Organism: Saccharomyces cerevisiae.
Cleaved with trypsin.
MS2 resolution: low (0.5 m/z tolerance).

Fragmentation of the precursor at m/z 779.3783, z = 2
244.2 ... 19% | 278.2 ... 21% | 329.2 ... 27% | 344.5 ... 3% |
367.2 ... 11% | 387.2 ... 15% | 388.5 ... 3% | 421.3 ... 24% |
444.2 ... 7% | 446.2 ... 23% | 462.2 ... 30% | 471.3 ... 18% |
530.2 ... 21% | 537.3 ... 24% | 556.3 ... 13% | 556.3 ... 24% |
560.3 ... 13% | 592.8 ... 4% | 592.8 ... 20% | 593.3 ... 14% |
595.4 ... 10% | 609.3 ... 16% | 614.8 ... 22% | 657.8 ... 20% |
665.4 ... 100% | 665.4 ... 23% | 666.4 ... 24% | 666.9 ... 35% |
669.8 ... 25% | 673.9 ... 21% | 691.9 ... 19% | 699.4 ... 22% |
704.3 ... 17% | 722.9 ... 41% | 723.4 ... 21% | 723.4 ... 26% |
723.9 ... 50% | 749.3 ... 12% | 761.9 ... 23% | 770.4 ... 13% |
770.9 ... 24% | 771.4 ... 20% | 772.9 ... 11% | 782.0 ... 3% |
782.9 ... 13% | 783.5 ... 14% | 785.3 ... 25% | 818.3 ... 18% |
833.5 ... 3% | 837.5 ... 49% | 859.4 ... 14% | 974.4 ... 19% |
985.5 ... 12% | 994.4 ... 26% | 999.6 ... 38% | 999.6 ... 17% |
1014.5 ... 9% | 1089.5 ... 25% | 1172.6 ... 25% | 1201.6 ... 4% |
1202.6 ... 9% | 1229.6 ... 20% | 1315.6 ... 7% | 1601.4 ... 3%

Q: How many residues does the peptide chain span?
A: It has 14 residues.

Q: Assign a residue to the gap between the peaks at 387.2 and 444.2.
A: The residue matching the gap of 57.0 is glycine (G), residue mass 57.0.

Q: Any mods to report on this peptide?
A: No, none.

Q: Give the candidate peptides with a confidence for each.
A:
- IDTGGDYHDLNLPK (prob. 99%)

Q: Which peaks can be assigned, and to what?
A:
665.4 y12^2
722.9 y13^2
999.6 y8
614.8 y11^2
699.4 y6
657.8 b12^2
974.4 b9
244.2 y2
471.3 y4
704.3 b7-H2O
387.2 b4
859.4 b8
770.4 precursor-H2O^2
444.2 b5
1201.6 b11

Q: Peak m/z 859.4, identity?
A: m/z 859.4 is assigned as b8, that is, the first 8 residues (IDTGGDYH), charge 1+.

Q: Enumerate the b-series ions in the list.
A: b4, b5, b8, b9, b11 and b12.

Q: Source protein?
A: Alpha-mannosidase (AMS1, P22855), residues 27 to 40.